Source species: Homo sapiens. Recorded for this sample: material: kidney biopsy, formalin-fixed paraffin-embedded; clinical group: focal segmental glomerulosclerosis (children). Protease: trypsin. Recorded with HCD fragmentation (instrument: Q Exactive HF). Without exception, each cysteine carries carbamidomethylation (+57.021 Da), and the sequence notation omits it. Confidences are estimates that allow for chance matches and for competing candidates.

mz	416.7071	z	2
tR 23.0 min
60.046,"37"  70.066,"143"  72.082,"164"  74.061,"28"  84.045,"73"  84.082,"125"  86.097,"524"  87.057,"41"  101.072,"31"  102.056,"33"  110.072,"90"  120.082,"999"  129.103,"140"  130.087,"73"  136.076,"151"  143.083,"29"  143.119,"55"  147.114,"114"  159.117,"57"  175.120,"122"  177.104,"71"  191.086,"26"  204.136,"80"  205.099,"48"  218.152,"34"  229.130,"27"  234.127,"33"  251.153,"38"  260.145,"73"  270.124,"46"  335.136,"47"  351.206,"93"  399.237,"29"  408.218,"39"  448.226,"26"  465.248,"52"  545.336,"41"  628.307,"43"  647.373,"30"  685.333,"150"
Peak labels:
147.11 → y1
204.14 → y2
351.21 → y3
465.25 → y4
628.31 → y5
685.33 → y6
205.10 → b2
129.10 → y1-H2O
130.09 → y1-NH3
448.23 → y4-NH3
177.10 → a2
335.14 → internal GYN
84.08 → immonium K-NH3
87.06 → immonium N
120.08 → immonium F
136.08 → immonium Y
Peptide matches:
* FGYNFGK	0.99
Modifications: none
Matched intensity: 56%
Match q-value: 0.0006
Protein's organism: Homo sapiens
Precursor neutral mass: 831.400 Da